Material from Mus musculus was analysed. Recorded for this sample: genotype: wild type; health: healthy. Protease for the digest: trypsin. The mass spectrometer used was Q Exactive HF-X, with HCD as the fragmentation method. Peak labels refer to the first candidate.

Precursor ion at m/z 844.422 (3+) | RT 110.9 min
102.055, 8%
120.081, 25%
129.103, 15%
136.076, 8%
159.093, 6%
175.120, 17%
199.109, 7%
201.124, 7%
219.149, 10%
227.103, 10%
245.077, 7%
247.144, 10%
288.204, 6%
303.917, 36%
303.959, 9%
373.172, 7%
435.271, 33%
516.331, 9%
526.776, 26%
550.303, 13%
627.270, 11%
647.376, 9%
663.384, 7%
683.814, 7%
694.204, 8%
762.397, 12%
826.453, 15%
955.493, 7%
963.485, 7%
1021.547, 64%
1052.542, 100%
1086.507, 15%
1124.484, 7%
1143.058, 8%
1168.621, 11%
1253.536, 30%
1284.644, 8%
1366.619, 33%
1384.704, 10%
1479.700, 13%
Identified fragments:
y1 +R	175.120
y2 +I	288.204
y3 +F	435.271
y4 +N[Deamidated]	550.303
y5 +L	663.384
y6 +Y	826.453
y7 +E	955.493
y8 +P	1052.542
y8++	526.776
b4	516.331
b5 +M	647.376
b6 +D	762.397
b9 +SC[Carbamidomethyl]D	1124.484
b10 +E	1253.536
b10++	627.270
b11 +L	1366.619
b11++	683.814
b12 +I	1479.700
int PE-CO	199.109
int VF-CO	219.149
int PE	227.103
int DE	245.077
int VF	247.144
E immonium	102.055
F immonium	120.081
Y immonium	136.076
Assignment: RVFIMDSC[Carbamidomethyl]DELIPEYLN[Deamidated]FIR
How sure: 0.90
PTMs: carbamidomethylation on C8 and deamidation on N17 | Calculated mass: 2530.2236 Da | Intensity explained: 68% | Cleavages seen: 14 of 19 | Protein's organism: Mus musculus | Observed mass: 2530.244 Da | Residues the ladder does not order: R1-I4, S7-D9